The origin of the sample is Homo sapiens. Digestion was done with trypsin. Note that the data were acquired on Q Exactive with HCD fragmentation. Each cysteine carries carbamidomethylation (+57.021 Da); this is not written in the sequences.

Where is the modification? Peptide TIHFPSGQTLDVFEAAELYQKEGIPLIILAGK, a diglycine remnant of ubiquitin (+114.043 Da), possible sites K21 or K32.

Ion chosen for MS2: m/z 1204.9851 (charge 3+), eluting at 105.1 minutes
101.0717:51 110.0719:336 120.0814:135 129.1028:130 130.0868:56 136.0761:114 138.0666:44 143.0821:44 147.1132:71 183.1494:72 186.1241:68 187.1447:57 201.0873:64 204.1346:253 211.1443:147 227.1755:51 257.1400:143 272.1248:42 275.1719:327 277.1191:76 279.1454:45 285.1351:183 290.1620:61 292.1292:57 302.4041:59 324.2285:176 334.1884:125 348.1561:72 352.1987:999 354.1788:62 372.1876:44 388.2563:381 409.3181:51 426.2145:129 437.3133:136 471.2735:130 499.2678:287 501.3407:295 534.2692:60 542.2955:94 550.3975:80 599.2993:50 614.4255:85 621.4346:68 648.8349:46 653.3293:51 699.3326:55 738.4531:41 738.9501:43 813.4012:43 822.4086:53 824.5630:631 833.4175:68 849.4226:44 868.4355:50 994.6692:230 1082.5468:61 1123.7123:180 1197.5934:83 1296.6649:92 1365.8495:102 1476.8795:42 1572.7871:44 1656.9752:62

Ion(s) y3 at 275.1719, y4 at 388.2563 and y8 at 824.5630: match for K21, no match for K32. The residue carrying it is K21: TIHFPSGQTLDVFEAAELYQK[+114.0429]EGIPLIILAGK.

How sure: 99%
Fragment ions:
352.1987,b3
824.5630,y8
388.2563,y4
110.0719,imm H
275.1719,y3
501.3407,y5
499.2678,b4
204.1346,y2
994.6692,y10
285.1351,HF internal
1123.7123,y11
324.2285,IPL internal
211.1443,IP internal
257.1400,HF-CO internal
437.3133,IPLI internal
120.0814,imm F
471.2735,a4
129.1028,y1-H2O
334.1884,b3-H2O
136.0761,imm Y
1365.8495,y12
542.2955,K[+114.0429]EGI internal
1296.6649,b12
614.4255,y6
1197.5934,b11
550.3975,PLIIL internal
277.1191,FE internal
348.1561,FEA internal
183.1494,IP-CO internal
147.1132,y1
186.1241,y2-H2O
621.4346,PLIILA internal
201.0873,EA internal
354.1788,K[+114.0429]E-H2O internal
1656.9752,y14
534.2692,YQK[+114.0429] internal
187.1447,a2
292.1292,YQ internal
130.0868,y1-NH3
822.4086,b15^2
227.1755,LI internal
101.0717,imm Q
599.2993,b11^2
868.4355,b8
648.8349,b12^2
372.1876,K[+114.0429]E internal
1572.7871,b14
849.4226,b16-NH3^2
143.0821,AA internal
813.4012,b15-H2O^2
738.9501,y13-NH3^2
272.1248,EAA internal
1476.8795,y13-NH3
738.4531,y13-H2O^2